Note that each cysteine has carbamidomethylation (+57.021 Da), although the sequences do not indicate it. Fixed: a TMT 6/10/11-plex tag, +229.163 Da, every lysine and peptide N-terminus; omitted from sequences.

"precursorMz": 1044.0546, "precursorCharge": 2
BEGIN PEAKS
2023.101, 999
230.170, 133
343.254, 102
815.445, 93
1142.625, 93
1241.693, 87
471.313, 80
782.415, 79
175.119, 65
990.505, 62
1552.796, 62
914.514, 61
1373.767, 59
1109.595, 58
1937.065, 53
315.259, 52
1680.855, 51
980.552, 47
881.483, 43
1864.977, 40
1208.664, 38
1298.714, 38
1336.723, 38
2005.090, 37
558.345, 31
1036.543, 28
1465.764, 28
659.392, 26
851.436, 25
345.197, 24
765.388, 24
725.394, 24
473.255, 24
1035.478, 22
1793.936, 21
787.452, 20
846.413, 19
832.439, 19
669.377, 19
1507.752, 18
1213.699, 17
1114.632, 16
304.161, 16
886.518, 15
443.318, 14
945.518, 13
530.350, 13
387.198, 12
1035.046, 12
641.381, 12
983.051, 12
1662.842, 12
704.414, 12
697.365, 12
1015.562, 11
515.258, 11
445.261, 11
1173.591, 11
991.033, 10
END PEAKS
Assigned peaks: 175.119 = y1+ +R, 304.161 = y2+ +E, 846.413 = y7+, 1173.591 = y10+ +EVV, 765.388 = y13++ +EQV, 343.254 = b1+ +L, 471.313 = b2+ +Q, 558.345 = b3+ +S, 815.445 = b5+ +EQ, 914.514 = b6+ +V, 1142.625 = b8+ +EV, 1241.693 = b9+ +V, 1298.714 = b10+ +G, 387.198 = y3-CH4SO+, 515.258 = y4-CH4SO+, 725.394 = y6-CH4SO+, 782.415 = y7-CH4SO+, 881.483 = y8-CH4SO+, 980.552 = y9-CH4SO+, 1109.595 = y10-CH4SO+, 1208.664 = y11-CH4SO+, 1336.723 = y12-CH4SO+, 1465.764 = y13-CH4SO+, 1552.796 = y14-CH4SO+, 1680.855 = y15-CH4SO+, 669.377 = b4-H2O+, 315.259 = a1+, 443.318 = a2+, 530.350 = a3+, 787.452 = a5+, 886.518 = a6+, 1114.632 = a8+, 1213.699 = a9+, 1035.046 = p-H2O++, 230.170 = tag ion
Best match: LQSEQVEVVGPIQM[Oxidation]ER
Conf.: very strong, 99%
Modifications: oxidation on M14; Chemical formula: C86[13C]4H152N23[15N]O30S; Precursor error: +0.7 ppm; Backbone bonds with an ion: 10 of 15; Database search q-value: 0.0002; Precursor neutral mass: 2086.095 Da; Order not shown by the fragments: E4-Q5, E7-V8, P11-M14

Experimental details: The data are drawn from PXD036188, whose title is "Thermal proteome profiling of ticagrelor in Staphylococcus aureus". Source species: Staphylococcus aureus. Sample conditions: tmt mix: ticagrelor doses and temperatures (2D thermal proteome profiling). Cleavage enzyme: trypsin. The instrument used was Q Exactive.